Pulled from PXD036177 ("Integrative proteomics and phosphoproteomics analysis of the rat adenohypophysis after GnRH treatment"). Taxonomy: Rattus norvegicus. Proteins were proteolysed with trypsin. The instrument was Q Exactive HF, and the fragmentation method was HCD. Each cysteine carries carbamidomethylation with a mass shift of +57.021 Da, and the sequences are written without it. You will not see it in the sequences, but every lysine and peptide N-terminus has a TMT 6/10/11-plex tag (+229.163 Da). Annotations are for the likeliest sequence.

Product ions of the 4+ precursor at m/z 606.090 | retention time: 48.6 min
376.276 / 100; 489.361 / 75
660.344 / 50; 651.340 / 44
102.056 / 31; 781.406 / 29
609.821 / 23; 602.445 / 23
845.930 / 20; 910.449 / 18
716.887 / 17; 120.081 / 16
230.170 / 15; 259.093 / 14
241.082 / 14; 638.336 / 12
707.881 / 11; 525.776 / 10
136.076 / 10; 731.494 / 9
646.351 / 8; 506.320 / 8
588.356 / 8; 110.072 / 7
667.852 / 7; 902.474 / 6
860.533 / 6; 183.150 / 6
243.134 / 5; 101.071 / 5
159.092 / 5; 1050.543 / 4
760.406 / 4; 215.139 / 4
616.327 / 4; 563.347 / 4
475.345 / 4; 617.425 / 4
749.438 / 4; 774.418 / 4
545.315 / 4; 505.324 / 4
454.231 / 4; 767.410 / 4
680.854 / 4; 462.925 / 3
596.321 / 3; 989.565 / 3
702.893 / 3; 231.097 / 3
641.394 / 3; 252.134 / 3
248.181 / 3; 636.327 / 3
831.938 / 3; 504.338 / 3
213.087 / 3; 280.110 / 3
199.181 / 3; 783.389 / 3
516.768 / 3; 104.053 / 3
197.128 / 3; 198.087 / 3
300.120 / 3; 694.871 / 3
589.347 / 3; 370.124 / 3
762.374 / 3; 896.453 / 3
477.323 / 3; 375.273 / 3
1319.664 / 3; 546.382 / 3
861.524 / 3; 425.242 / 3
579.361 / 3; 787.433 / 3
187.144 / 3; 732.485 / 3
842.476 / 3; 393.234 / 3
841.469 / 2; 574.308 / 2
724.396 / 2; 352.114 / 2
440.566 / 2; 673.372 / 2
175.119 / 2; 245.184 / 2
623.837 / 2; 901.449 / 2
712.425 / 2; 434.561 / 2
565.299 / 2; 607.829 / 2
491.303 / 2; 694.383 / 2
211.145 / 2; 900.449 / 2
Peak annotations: 102.056 = imm. E, 120.081 = imm. F, 187.144 = TI-CO internal, 197.128 = TI-H2O internal, 215.139 = TI internal, 230.170 = intact tag, 231.097 = EE-CO internal, 241.082 = EE-H2O internal, 243.134 = IE internal, 245.184 = y2²⁺, 259.093 = EE internal, 376.276 = y1, 489.361 = y2, 516.768 = b7-H2O²⁺, 525.776 = b7²⁺, 565.299 = b8-H2O²⁺, 602.445 = y3, 609.821 = b9²⁺, 616.327 = b3, 651.340 = b10-H2O²⁺, 660.344 = b10²⁺, 707.881 = b11-H2O²⁺, 716.887 = b11²⁺, 731.494 = y4, 781.406 = b12²⁺, 845.930 = b13²⁺, 860.533 = y5, 901.449 = b14-H2O²⁺, 910.449 = b14²⁺, 989.565 = y6, 1050.543 = b7
Candidate sequences:
1. DRDVTFSPATIEEELIK: 0.99
Share of listed intensity explained: 69%
Residues the ladder does not order: D1-D3, V4-S7, P8-A9